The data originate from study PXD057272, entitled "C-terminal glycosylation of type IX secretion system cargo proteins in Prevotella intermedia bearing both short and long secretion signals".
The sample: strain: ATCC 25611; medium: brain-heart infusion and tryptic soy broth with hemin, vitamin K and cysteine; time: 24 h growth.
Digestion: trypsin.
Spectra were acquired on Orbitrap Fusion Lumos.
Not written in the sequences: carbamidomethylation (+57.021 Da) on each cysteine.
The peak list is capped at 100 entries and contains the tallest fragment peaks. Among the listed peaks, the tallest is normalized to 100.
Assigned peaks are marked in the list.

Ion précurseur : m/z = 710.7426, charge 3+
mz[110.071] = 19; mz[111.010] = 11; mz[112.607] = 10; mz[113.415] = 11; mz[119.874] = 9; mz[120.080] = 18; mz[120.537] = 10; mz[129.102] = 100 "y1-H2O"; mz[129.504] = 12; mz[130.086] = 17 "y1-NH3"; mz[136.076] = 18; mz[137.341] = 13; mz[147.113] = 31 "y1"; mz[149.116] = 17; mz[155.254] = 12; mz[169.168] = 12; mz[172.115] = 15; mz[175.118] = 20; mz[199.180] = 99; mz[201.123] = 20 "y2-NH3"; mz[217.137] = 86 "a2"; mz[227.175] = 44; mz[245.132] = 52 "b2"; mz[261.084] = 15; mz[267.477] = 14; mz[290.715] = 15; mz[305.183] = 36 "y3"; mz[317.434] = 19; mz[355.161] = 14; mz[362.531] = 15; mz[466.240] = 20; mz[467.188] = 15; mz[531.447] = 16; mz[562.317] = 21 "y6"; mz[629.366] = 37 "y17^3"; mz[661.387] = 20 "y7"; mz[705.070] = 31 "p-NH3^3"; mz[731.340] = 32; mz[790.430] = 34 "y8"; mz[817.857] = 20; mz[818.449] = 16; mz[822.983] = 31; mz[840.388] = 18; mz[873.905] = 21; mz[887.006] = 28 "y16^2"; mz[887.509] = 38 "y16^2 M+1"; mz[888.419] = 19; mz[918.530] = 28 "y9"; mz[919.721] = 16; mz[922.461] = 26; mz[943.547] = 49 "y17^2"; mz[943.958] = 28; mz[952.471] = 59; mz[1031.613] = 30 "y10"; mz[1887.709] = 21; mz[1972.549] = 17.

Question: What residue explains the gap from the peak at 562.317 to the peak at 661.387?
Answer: The spacing of 99.070 matches valine (V), whose residue mass is 99.068.

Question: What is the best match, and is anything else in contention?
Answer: MILEKIEELLKEVSAVSAK, near certain, 99%